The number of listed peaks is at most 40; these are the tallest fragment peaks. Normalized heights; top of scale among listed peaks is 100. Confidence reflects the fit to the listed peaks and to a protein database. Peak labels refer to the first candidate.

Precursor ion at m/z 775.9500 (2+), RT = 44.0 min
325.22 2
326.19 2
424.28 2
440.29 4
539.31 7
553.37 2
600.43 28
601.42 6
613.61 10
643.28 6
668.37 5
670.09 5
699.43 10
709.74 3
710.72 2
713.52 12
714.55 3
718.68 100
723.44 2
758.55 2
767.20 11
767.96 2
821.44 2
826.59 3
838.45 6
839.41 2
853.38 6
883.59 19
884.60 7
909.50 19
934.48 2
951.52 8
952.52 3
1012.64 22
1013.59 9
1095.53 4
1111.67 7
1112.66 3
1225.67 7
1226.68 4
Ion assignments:
mz,ion
600.43,y5
713.52,y6
826.59,y7
883.59,y8
1012.64,y9
1111.67,y10
1225.67,y11
613.61,y11^2
670.09,y12^2
718.68,y13^2
326.19,b3
440.29,b4
539.31,b5
668.37,b6
838.45,b8
951.52,b9
821.44,b8-NH3
934.48,b9-NH3
767.20,p-H2O^2
601.42,y5+i
714.55,y6+i
839.41,b8+i
884.60,y8+i
952.52,b9+i
1013.59,y9+i
1112.66,y10+i
1226.68,y11+i
Sequence: DPINVEGLLPSKIR
Certainty: 99%
Calculated mass: 1549.8828 Da | Precursor mass error: +1.7 ppm | Intensity explained: 82% | Backbone bonds with an ion: 9 of 13 | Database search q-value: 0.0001 | Neutral mass: 1549.885 Da | Order taken from the database: P10-R14

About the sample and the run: Experimental condition: run type: standard; material: synthetic tryptic peptide pool. Instrument used: Orbitrap Fusion ETD. Fragmentation used: CID. Expect fragment mass errors of up to 0.5 m/z. The sample consists of synthetic peptides.